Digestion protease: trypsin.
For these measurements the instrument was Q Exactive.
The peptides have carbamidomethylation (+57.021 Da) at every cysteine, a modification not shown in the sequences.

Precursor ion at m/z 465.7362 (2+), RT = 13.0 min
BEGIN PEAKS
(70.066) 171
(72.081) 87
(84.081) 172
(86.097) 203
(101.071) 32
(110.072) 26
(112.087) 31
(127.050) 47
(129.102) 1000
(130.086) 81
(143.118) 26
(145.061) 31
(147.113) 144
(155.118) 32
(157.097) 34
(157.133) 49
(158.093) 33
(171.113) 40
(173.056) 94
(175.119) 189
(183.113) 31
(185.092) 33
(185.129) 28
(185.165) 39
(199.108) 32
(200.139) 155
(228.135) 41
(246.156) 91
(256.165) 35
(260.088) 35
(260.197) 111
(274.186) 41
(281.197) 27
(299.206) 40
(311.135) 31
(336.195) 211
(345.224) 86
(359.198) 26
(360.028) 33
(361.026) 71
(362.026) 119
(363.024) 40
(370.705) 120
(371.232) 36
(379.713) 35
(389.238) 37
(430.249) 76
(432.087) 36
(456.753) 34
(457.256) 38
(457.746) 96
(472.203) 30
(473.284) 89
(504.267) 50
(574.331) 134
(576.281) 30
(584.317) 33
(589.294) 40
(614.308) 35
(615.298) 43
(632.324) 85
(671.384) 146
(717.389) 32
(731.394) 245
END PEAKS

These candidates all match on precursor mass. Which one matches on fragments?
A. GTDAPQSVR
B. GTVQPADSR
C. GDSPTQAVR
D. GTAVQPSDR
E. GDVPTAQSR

Option C: GDSPTQAVR. How many b and y ions does each candidate match? 2 for A, 1 for B, 10 for C, 1 for D and 3 for E.

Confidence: 0.99
Fragment annotation: {"70.066": "immonium P", "72.081": "immonium V", "101.071": "immonium Q", "112.087": "immonium R-NH3", "145.061": "a2", "158.093": "y1-NH3", "173.056": "b2", "175.119": "y1", "260.088": "b3", "274.186": "y2", "336.195": "y6 2+", "345.224": "y3", "370.705": "y7-H2O 2+", "379.713": "y7 2+", "473.284": "y4", "574.331": "y5", "671.384": "y6"}
Another precursor seems to contribute: AKVQDELK, charge 2, m/z 465.77; its peaks: y1 147.113, b2 200.139, y2 260.197, b3 299.206, y3 389.238, y4 504.267, y5 632.324, y6 731.394